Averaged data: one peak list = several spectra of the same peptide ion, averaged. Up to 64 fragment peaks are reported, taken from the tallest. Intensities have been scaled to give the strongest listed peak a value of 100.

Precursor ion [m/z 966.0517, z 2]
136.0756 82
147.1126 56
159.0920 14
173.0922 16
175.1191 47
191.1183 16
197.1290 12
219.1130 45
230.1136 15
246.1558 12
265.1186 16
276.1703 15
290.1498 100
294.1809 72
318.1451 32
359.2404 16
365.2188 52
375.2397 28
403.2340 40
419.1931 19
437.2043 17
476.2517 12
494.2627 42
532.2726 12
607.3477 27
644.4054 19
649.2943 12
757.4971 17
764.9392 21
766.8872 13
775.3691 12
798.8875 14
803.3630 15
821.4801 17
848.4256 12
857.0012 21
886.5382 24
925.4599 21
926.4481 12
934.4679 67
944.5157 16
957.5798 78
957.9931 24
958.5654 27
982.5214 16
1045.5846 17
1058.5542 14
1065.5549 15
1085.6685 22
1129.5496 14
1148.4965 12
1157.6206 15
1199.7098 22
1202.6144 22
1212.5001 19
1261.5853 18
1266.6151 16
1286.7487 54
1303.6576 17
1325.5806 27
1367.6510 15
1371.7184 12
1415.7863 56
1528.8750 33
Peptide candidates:
1) FAALLESNKAELTAIIAR (prob. 0.99)
Theoretical neutral mass: 1930.0888 Da
Bonds covered: 14 of 17
Protein match: N-succinylglutamate 5-semialdehyde dehydrogenase (astD, P76217)
Residues: 68-85
Residues whose order the peaks leave open: F1-A2, T13-I15
Assigned peaks:
136.0756 82 none
147.1126 56 none
159.0920 14 none
173.0922 16 internal TA
175.1191 47 y1
191.1183 16 a2
197.1290 12 none
219.1130 45 b2
230.1136 15 none
246.1558 12 y2
265.1186 16 none
276.1703 15 none
290.1498 100 b3
294.1809 72 none
318.1451 32 none
359.2404 16 y3
365.2188 52 none
375.2397 28 a4
403.2340 40 b4
419.1931 19 none
437.2043 17 none
476.2517 12 none
494.2627 42 none
532.2726 12 none
607.3477 27 none
644.4054 19 y6
649.2943 12 none
757.4971 17 y7
764.9392 21 y14^2
766.8872 13 none
775.3691 12 none
798.8875 14 none
803.3630 15 none
821.4801 17 y15^2
848.4256 12 none
857.0012 21 y16^2
886.5382 24 y8
925.4599 21 none
926.4481 12 none
934.4679 67 none
944.5157 16 none
957.5798 78 y9
957.9931 24 none
958.5654 27 none
982.5214 16 none
1045.5846 17 none
1058.5542 14 none
1065.5549 15 none
1085.6685 22 y10
1129.5496 14 none
1148.4965 12 none
1157.6206 15 none
1199.7098 22 y11
1202.6144 22 none
1212.5001 19 none
1261.5853 18 none
1266.6151 16 none
1286.7487 54 y12
1303.6576 17 none
1325.5806 27 none
1367.6510 15 none
1371.7184 12 b13-NH3
1415.7863 56 y13
1528.8750 33 y14

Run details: The sample originates from Escherichia coli. Fragmentation by HCD.